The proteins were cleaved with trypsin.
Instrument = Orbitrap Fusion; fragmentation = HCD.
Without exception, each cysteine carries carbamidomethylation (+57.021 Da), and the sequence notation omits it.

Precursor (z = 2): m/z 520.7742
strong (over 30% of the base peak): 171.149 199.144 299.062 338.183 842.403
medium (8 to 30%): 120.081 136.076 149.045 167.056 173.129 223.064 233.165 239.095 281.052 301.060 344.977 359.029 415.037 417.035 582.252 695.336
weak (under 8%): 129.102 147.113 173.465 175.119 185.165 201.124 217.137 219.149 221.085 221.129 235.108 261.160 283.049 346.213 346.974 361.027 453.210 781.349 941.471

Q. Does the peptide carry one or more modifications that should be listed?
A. Modifications to report: none.

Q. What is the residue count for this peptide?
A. Residues: 8.

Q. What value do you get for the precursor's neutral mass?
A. A neutral mass of 1039.534 Da follows from (m/z − 1.00728) × 2.

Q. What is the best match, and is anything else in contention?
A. VVFIEDYR
Conf.: 0.99

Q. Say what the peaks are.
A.
m/z 120.081: Imm-F
m/z 136.076: Imm-Y
m/z 171.149: a2
m/z 175.119: y1
m/z 199.144: b2
m/z 233.165: int. FI-CO
m/z 261.160: int. FI
m/z 338.183: y2
m/z 346.213: b3
m/z 453.210: y3
m/z 582.252: y4
m/z 695.336: y5
m/z 842.403: y6
m/z 941.471: y7

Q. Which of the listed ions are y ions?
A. y1, y2, y3, y4, y5, y6 and y7.

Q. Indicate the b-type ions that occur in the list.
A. b2 and b3.

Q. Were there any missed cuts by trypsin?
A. No.

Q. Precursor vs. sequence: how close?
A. The calculated m/z is 520.7742, so the error is 0.0 ppm.